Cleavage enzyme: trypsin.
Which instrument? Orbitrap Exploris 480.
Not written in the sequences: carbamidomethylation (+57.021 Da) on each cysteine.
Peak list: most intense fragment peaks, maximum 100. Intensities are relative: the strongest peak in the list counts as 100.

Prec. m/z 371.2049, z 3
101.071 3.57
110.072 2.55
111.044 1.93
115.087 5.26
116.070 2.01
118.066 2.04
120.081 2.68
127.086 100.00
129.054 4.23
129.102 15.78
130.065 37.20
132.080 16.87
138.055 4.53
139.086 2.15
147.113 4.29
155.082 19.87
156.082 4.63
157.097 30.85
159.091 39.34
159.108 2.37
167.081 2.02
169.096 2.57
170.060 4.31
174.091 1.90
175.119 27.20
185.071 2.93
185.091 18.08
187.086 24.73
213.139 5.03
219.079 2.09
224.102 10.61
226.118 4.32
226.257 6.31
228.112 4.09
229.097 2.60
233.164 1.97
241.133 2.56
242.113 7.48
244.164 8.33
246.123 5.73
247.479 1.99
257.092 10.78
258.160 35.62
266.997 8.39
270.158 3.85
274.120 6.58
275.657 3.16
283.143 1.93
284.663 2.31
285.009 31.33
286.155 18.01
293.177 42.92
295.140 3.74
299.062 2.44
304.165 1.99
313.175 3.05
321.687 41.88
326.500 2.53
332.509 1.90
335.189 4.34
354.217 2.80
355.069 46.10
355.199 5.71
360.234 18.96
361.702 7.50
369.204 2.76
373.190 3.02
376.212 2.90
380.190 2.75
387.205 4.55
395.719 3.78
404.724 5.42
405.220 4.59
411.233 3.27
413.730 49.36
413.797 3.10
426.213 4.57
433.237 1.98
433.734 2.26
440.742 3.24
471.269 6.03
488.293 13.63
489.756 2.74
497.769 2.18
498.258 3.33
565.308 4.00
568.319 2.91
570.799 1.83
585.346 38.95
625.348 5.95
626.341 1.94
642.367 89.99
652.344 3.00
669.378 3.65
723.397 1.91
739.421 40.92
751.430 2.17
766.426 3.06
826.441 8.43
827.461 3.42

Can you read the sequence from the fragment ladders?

Precursor neutral mass is 1110.593 Da (m/z 371.2049, charge state 3+).

y ladder, starting at 19.018 for water plus a proton, read from the C-terminus:
y1 175.119: +156.101 = R
y3 360.234: +185.115 = possibly G + K (order not shown)
y4 488.293: +128.059 = Q
y5 585.346: +97.053 = P
y6 642.367: +57.021 = G
y7 739.421: +97.054 = P
Intact peptide (MH+) less the final y ion: 372.18 = a gap that this step does not resolve

b series, N-terminal end first, starting from the mass of a proton (1.007):
b2 286.155: +285.148 = possibly E + R, or V + W (order not shown)
b3 373.190: +87.035 = S

Partial sequence: [285.148]SPGPQ[185.115]R.

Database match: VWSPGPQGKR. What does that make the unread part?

VW weighs 285.148, for the gap of 285.148.
GK weighs 185.116, for the gap of 185.115.
Total: 1110.593 Da calculated, 1110.593 Da from the precursor.

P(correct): 99%
Fragment ions: 127.086 int. PG-CO, 642.367 y6, 413.730 y8++, 293.177 y5++, 321.687 y6++, 739.421 y7, 159.091 imm W, 585.346 y5, 258.160 a2, 157.097 int. SP-CO, 175.119 y1, 155.082 int. PG, 360.234 y3, 185.091 int. SP, 286.155 b2, 488.293 y4, 224.102 int. SPG-H2O, 361.702 y7-NH3++, 242.113 int. SPG, 274.120 int. WS, 471.269 y4-NH3, 246.123 int. WS-CO, 404.724 y8-H2O++, 405.220 y8-NH3++, 226.118 int. PQ, 565.308 int. PGPQGK, 101.071 imm Q, 498.258 y9-NH3++, 411.233 int. PQGK, 313.175 y6-NH3++, 373.190 b3, 568.319 y5-NH3, 380.190 int. PGPQ, 284.663 y5-NH3++, 497.769 y9-H2O++, 167.081 int. SP-H2O